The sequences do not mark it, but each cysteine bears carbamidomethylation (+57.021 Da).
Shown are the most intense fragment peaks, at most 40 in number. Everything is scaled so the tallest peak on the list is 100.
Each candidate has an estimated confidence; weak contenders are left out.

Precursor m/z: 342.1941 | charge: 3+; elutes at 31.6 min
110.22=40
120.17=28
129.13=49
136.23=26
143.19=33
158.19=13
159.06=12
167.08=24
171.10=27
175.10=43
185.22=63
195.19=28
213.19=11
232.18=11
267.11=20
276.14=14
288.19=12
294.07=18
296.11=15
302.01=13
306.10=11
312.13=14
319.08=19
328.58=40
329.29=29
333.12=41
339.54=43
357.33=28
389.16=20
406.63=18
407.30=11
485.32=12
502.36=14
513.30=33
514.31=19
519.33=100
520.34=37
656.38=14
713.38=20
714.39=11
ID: LVVGHWTGR
Probability: 99%
Also possible: none in contention
Modified residues: none; Chemical formula: C47H73N15O11; Monoisotopic mass: 1023.5614 Da; Error: -0.9 ppm; Matched intensity: 53%; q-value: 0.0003
Marked peaks: 519.33 is y4 | 185.22 is a2 or b4²⁺ | 175.10 is y1 | 333.12 is y3 | 328.58 is y5²⁺ | 110.22 is imm H | 520.34 is y4+i | 357.33 is y6²⁺ | 195.19 is b2-H2O | 167.08 is y3²⁺ | 713.38 is y6 | 406.63 is y7²⁺ | 656.38 is y5 | 312.13 is b3 | 213.19 is b2 | 714.39 is y6+i | 232.18 is y2

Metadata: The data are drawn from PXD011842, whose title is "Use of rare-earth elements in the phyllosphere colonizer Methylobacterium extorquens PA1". Sample from Methylorubrum extorquens PA1. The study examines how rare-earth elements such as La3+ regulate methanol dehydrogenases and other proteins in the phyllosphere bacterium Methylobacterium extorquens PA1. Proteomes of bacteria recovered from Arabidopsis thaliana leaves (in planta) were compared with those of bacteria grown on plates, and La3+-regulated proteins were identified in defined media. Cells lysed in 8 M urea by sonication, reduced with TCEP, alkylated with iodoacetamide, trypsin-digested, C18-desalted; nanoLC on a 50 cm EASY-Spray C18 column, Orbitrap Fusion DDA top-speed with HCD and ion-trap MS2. Conditions of this sample: strain: PA1; material: bacterial cells. The proteins had been digested by trypsin. Peptides were fragmented with HCD and the spectra were recorded on Orbitrap Fusion. Fragments were measured at unit resolution, so match them within 0.5 m/z.